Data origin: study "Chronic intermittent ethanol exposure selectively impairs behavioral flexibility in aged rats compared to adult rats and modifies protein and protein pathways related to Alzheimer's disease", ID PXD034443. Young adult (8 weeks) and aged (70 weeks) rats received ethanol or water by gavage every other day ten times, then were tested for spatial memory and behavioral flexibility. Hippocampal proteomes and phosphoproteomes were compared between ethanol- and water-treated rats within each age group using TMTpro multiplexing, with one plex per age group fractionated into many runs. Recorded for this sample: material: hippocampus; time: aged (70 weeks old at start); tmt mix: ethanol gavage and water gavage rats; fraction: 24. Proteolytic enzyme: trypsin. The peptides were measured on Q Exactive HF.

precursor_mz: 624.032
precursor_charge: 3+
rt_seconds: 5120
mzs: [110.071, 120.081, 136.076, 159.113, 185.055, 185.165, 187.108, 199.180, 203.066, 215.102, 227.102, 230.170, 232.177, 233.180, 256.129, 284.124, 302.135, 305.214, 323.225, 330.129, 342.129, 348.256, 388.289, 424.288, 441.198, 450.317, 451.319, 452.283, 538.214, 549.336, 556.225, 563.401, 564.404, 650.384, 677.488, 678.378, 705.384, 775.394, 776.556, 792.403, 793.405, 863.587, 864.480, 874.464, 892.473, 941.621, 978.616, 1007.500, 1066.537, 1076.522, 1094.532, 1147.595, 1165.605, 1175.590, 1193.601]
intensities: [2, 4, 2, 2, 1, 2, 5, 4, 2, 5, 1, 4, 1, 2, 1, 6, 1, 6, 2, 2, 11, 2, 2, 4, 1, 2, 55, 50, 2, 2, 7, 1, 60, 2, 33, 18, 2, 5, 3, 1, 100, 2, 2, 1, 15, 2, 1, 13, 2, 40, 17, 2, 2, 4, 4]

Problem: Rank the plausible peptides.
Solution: {"(tmtpro)-FPEDVDSVIIK(tmtpro)": "near certain"}

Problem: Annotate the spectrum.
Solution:
imm. F: 120.081
int SV-CO: 159.113
int DS-H2O: 185.055
int SV: 187.108
int DS: 203.066
int DV: 215.102
int PE: 227.102
int VDS-H2O: 284.124
int VDS: 302.135
tag ion: 305.214
int DVD: 330.129
int PED: 342.129
a1: 424.288
int PEDV: 441.198
y1: 451.319
b1: 452.283
b2: 549.336
int PEDVD: 556.225
y2: 564.404
a3: 650.384
y3: 677.488
b3: 678.378
b4-H2O: 775.394
y4: 776.556
b4: 793.405
y5: 863.587
a5: 864.480
b5-H2O: 874.464
b5: 892.473
y6: 978.616
b6: 1007.500
a7: 1066.537
b7-H2O: 1076.522
b7: 1094.532
a8: 1165.605
b8-H2O: 1175.590
b8: 1193.601